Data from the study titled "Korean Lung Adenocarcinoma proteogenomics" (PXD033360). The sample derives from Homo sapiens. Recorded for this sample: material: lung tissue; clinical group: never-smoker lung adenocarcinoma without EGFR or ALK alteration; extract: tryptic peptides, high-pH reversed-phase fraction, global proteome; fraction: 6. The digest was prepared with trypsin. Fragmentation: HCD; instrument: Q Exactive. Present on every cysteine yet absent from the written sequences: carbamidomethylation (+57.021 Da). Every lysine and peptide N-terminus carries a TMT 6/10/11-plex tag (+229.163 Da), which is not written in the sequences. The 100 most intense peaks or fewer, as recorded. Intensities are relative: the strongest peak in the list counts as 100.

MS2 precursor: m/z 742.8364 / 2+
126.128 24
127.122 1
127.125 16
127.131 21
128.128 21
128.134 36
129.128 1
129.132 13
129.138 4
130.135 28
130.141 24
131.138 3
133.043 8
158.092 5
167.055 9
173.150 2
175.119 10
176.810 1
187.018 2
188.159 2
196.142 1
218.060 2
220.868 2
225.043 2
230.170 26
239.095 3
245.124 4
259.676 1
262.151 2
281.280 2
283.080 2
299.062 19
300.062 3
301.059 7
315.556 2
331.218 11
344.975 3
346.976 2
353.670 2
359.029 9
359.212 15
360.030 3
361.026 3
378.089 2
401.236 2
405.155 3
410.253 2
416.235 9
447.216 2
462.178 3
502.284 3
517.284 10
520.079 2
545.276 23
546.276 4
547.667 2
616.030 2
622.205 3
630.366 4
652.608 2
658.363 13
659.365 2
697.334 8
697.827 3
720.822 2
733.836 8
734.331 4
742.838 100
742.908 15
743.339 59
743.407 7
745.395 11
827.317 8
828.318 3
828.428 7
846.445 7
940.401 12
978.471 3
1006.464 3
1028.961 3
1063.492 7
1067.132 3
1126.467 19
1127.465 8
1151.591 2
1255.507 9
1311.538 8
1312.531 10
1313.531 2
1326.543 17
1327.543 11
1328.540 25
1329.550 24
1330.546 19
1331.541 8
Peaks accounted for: 175.119 y1 +R | 262.151 y2 +S | 827.317 y7 | 940.401 y8 +L | 1126.467 y10 +GE | 359.212 b1 +E | 416.235 b2 +G | 545.276 b3 +E | 658.363 b4 +L | 745.395 b5 +S | 846.445 b6 +T | 1006.464 b7 +C | 1063.492 b8 +G | 158.092 y1-NH3 | 245.124 y2-NH3 | 405.155 y3-NH3 | 462.178 y4-NH3 | 622.205 y5-NH3 | 828.428 b6-H2O | 331.218 a1 | 517.284 a3 | 630.366 a4 | 733.836 precursor-H2O^2 | 742.838 precursor^2 | 218.060 internal CG | 378.089 internal CGC | 133.043 Imm-C(cam) | 230.170 cleaved tag | 126.128 reporter ion | 127.122 reporter ion | 127.125 reporter ion | 127.131 reporter ion | 128.128 reporter ion | 128.134 reporter ion | 129.128 reporter ion | 129.132 reporter ion | 129.138 reporter ion | 130.135 reporter ion | 130.141 reporter ion | 131.138 reporter ion | 546.276 b3 iso1 | 659.365 b4 iso1 | 734.331 precursor-H2O^2 iso1 | 743.339 precursor^2 iso1 | 828.318 y7 iso1 | 1127.465 y10 iso1
Best candidate: EGELSTCGCSR
Conf.: 99%
Could also be: none in contention
Mods: only the fixed ones; Molecular formula: C54[13C]4H98N17[15N]O23S2; Theoretical neutral mass: 1483.6598 Da; Order not fixed by the main ion series: none